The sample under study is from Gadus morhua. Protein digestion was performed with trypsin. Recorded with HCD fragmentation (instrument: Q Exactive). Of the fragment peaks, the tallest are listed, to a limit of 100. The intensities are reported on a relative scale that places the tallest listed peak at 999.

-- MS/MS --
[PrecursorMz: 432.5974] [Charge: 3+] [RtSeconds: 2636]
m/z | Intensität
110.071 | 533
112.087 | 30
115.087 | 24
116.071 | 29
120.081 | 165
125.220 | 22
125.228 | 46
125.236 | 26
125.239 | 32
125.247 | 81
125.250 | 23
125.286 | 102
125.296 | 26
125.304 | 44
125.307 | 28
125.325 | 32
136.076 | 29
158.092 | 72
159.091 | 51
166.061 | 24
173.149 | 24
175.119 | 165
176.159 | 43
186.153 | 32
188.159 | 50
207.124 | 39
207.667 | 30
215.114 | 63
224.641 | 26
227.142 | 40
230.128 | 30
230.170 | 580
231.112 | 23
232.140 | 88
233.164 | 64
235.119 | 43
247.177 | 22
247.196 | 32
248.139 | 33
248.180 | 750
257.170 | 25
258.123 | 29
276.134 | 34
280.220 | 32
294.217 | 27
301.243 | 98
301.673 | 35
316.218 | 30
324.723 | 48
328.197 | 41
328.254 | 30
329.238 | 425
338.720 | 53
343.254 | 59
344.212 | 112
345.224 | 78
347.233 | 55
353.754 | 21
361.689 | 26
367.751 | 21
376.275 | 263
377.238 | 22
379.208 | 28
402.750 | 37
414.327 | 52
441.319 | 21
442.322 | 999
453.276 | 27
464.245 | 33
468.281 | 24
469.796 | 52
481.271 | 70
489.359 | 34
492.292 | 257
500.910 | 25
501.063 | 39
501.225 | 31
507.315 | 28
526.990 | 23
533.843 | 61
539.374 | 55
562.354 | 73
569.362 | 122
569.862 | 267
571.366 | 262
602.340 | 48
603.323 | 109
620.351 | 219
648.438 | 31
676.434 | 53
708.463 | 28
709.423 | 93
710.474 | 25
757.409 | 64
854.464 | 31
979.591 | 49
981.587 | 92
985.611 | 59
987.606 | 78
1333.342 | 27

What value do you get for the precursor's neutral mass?
It comes to 1294.770 Da, via (m/z − 1.00728) × 3.

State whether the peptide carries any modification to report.
Yes, the peptide has a TMT 6/10/11-plex tag on the N-terminus.

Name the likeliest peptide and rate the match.
1. [TMT6plex]-VIPHQFIGR, probability 0.99

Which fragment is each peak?
110.071: imm. H, 112.087: imm. R-NH3, 120.081: imm. F, 158.092: y1-NH3, 175.119: y1, 207.124: internal PH-CO, 215.114: y2-NH3, 230.170: intact tag, 232.140: y2, 235.119: internal PH, 248.139: internal QF-CO, 276.134: internal QF, 301.243: a1, 328.197: y3-NH3, 329.238: b1, 338.720: b4 2+, 345.224: y3, 379.208: y6 2+, 402.750: b5 2+, 414.327: a2, 442.322: b2, 492.292: y4, 539.374: b3, 603.323: y5-NH3, 620.351: y5, 648.438: a4, 676.434: b4, 757.409: y6, 854.464: y7

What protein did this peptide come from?
Glycerol-3-phosphate dehydrogenase [NAD(+)] (GPDH, Q6GUQ0), residues 93 to 101.